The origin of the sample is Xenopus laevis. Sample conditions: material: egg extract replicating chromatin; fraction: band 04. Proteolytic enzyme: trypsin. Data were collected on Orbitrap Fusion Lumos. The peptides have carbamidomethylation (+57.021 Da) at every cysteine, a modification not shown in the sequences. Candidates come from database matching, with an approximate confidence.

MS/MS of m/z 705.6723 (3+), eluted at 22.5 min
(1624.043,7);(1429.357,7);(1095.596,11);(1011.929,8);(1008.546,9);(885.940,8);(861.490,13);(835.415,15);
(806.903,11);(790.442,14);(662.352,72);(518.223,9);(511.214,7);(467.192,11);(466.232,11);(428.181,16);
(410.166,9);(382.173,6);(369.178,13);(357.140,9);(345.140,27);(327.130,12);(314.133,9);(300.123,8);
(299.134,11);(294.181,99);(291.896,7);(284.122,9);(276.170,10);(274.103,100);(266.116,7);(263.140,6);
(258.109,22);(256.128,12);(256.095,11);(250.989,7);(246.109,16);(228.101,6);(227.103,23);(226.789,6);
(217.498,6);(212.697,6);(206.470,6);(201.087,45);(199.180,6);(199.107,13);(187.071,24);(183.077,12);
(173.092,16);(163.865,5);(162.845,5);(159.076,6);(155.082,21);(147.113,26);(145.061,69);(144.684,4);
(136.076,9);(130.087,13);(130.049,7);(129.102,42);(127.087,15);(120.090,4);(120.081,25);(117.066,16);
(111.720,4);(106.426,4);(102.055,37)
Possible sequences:
1. SGEATGPESGFSFAKPVGDFK (confidence 99%)
Modifications: none | Molecular formula: C95H139N23O32 | Precursor error: -0.3 ppm | Matched intensity: 83% | Backbone bonds with an ion: 12 of 20 | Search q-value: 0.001 | Protein: Nuclear pore complex protein Nup153 (nup153.S, A0A1L8FSD4) | Position in protein: 962-982 | Taxon: Xenopus laevis | Measured neutral mass: 2113.995 Da
Explained peaks:
Imm-E: 102.06
a2: 117.07
Imm-F: 120.08
int. GP-CO: 127.09
y1-H2O: 129.10
y1-NH3: 130.09
b2: 145.06
y1: 147.11
int. GP: 155.08
int. TG: 159.08
int. AT: 173.09
int. EA-H2O: 183.08
int. GE: 187.07
int. PE-CO: 199.11
int. EA: 201.09
int. PE: 227.10
a3: 246.11
b3-H2O: 256.10
int. TGP: 256.13
int. GEA: 258.11
int. GPE-H2O: 266.12
b3: 274.10
y2-H2O: 276.17
int. GPE: 284.12
y2: 294.18
int. PES: 314.13
b4-H2O: 327.13
b4: 345.14
int. PVGD: 369.18
b5-H2O: 428.18
y4: 466.23
int. PESGF: 518.22
y6: 662.35
y7: 790.44
y15++: 806.90
y16++: 835.42
y8: 861.49
y17++: 885.94
y9: 1008.55